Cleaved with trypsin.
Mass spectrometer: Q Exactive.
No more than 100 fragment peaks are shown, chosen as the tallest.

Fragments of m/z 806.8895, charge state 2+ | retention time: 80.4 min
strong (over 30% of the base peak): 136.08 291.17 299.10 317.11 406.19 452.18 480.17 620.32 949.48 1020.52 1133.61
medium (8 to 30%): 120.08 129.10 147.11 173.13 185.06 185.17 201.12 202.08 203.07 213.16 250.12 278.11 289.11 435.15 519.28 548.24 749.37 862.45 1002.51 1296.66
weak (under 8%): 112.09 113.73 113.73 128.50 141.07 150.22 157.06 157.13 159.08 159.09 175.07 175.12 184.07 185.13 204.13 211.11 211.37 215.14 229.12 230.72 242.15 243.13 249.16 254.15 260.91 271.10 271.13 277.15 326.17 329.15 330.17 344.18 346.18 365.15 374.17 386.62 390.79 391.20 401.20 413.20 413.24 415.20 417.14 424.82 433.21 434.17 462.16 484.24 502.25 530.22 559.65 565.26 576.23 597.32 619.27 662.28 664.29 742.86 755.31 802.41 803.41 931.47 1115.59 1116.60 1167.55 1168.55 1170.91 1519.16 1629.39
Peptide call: DSNYLASLETLDSGK - near certain
PTMs: none
Precursor mass error: +1.0 ppm
Assignments: 147.11 is y1; 204.13 is y2; 291.17 is y3; 406.19 is y4; 519.28 is y5; 620.32 is y6; 749.37 is y7; 862.45 is y8; 949.48 is y9; 1020.52 is y10; 1133.61 is y11; 1296.66 is y12; 203.07 is b2; 317.11 is b3; 480.17 is b4; 664.29 is b6; 129.10 is y1-H2O; 502.25 is y5-NH3; 931.47 is y9-H2O; 1002.51 is y10-H2O; 1115.59 is y11-H2O; 185.06 is b2-H2O; 299.10 is b3-H2O; 462.16 is b4-H2O; 576.23 is b5-NH3; 175.07 is a2; 289.11 is a3; 452.18 is a4; 141.07 is int AS-H2O; 157.13 is int LA-CO; 159.08 is int AS; 173.13 is int SL-CO; 184.07 is int SN-H2O; 185.13 is int LA; 201.12 is int SL; 202.08 is int SN; 215.14 is int TL; 229.12 is int LD; 243.13 is int LE; 249.16 is int YL-CO; 250.12 is int NY-CO; 277.15 is int YL; 278.11 is int NY; 326.17 is int LET-H2O; 330.17 is int SLE; 344.18 is int LET; 365.15 is int SNY; 391.20 is int NYL; 401.20 is int ASLE; 136.08 is immonium Y; 1116.60 is y11-H2O 13C